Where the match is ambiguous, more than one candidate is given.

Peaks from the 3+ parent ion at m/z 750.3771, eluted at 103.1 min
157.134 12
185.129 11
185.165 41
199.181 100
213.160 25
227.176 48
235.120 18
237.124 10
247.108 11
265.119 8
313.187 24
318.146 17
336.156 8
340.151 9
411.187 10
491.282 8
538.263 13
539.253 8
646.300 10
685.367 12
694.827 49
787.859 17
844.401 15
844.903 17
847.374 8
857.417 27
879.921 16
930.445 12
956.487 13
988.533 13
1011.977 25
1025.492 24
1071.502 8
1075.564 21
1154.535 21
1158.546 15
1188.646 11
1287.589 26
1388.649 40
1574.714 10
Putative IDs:
1) IIYTALGEPHEGSTLESFRE 99%
Modifications: none
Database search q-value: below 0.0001
Source protein: Paraneoplastic antigen-like protein 5 (Pnma5, Q5DTT8)
Species: Mus musculus
Precursor neutral mass: 2248.109 Da
Order taken from the database: G7-E8, G12-E16, S17-E20
Fragment assignments:
ion	m/z
y4	538.263
y9	1025.492
y10 +E	1154.535
y11++ +H	646.300
y12 +P	1388.649
y12++	694.827
y14 +GE	1574.714
y14++	787.859
y15++ +L	844.401
y16++ +A	879.921
y17++ +T	930.445
y18++ +Y	1011.977
b2 +II	227.176
a2	199.181
int. PH	235.120
int. YT-CO	237.124
int. YT-H2O	247.108
int. YT	265.119
int. YTA-H2O	318.146
int. YTA	336.156
y15++ 13C	844.903
Probably mixed in: AIQLSGTEQLEALK, charge 2, m/z 750.92; its peaks: b2 185.129, b3 313.187, y9 988.533, y10 1075.564, y11 1188.646

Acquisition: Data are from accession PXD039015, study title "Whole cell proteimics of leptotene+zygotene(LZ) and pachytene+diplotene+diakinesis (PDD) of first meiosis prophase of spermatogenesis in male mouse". The origin of the sample is Mus musculus. The protease here was trypsin. MS/MS on Q Exactive Plus, fragmentation by HCD.